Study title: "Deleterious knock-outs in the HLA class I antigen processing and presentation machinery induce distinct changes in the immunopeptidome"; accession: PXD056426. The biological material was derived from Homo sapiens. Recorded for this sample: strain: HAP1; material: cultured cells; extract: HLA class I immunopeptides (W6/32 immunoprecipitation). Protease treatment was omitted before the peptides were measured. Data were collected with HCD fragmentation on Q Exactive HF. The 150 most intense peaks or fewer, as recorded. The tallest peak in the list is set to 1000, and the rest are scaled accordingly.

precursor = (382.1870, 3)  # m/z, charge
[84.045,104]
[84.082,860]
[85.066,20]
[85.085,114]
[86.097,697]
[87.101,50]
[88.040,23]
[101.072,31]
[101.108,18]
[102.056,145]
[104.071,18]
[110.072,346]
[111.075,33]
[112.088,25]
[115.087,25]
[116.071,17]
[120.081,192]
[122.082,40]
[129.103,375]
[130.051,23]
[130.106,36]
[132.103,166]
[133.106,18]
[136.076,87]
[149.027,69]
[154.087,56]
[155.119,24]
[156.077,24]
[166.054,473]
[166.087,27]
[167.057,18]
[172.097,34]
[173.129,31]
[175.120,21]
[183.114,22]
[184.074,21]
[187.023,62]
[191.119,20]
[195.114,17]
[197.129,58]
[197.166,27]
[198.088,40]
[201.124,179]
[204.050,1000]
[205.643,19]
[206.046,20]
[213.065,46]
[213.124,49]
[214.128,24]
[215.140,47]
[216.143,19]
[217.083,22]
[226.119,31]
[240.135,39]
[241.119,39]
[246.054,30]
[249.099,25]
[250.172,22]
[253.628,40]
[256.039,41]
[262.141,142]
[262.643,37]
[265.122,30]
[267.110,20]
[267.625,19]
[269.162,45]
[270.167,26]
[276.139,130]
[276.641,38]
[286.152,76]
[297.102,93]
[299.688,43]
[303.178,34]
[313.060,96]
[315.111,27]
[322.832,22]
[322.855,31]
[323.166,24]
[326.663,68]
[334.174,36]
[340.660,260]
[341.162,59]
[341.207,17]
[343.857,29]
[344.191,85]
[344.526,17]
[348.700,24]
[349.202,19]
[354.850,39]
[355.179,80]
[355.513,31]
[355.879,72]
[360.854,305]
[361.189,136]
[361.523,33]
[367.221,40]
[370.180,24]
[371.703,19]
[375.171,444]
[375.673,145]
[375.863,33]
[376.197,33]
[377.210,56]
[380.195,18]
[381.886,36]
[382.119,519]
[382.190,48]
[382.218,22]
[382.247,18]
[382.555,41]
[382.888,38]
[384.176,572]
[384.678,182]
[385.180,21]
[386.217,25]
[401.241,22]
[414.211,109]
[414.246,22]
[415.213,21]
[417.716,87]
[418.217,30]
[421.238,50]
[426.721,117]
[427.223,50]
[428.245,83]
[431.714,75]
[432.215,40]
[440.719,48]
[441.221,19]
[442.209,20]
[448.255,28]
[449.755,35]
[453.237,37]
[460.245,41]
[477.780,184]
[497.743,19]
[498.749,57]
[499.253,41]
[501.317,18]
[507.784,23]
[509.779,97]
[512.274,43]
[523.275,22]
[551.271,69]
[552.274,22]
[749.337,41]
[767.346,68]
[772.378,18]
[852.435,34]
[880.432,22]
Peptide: REQHESIVM(+15.99), probability 99%
Monoisotopic mass: 1143.5343 Da; Matched intensity: 42%; Bonds covered: 7 of 8; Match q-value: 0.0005; From protein: Centrosomal protein of 152 kDa (CEP152, O94986); Residues: 356-364; Organism: Homo sapiens; Precursor neutral mass: 1143.539 Da
Assigned peaks:
m/z 84.045: immonium E-H2O
m/z 86.097: immonium L/I
m/z 87.101: immonium L/I M+1
m/z 101.072: immonium Q
m/z 102.056: immonium E
m/z 110.072: immonium H
m/z 111.075: immonium H M+1
m/z 112.088: immonium R-NH3
m/z 166.054: y1
m/z 167.057: y1 M+1
m/z 201.124: y2-CH4SO
m/z 265.122: y2
m/z 267.625: b4-NH3 2+
m/z 276.139: b4 2+
m/z 276.641: b4 2+ M+1
m/z 286.152: b2
m/z 340.660: b5 2+
m/z 341.162: b5 2+ M+1
m/z 360.854: parent-CH4SO 3+
m/z 361.189: parent-CH4SO 3+ M+1
m/z 361.523: parent-CH4SO 3+ M+2
m/z 375.171: b6-H2O 2+
m/z 375.673: b6-H2O 2+ M+1
m/z 384.176: b6 2+
m/z 384.678: b6 2+ M+1
m/z 385.180: b6 2+ M+2
m/z 386.217: a3
m/z 401.241: y4-CH4SO
m/z 414.211: b3
m/z 415.213: b3 M+1
m/z 431.714: b7-H2O 2+
m/z 432.215: b7-H2O 2+ M+1
m/z 440.719: b7 2+
m/z 441.221: b7 2+ M+1
m/z 523.275: a4
m/z 551.271: b4
m/z 552.274: b4 M+1
m/z 749.337: b6-H2O
m/z 767.346: b6
m/z 852.435: a7
m/z 880.432: b7